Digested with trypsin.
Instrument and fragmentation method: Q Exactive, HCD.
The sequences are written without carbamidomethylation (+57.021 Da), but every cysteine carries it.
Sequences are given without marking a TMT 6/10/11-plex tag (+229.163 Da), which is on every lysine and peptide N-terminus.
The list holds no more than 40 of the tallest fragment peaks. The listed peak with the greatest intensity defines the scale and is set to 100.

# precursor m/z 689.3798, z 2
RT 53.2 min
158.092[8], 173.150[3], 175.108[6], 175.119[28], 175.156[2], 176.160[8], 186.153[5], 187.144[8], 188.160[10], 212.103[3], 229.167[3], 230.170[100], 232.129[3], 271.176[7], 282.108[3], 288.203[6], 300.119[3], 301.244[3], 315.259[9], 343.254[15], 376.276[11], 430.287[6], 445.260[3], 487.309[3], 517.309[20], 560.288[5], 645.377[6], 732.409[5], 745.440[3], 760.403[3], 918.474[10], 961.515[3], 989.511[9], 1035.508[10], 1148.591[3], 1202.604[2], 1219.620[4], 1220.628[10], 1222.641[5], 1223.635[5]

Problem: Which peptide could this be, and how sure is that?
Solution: LSGTGSEGATIR (99%)

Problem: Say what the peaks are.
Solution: {"230.170": "whole tag", "175.119": "y1", "517.309": "y5", "343.254": "b1", "918.474": "b8", "1035.508": "y11", "315.259": "a1", "989.511": "b9", "158.092": "y1-NH3", "271.176": "y2-NH3", "430.287": "b2", "288.203": "y2", "645.377": "b5", "732.409": "b6", "487.309": "b3", "961.515": "a9"}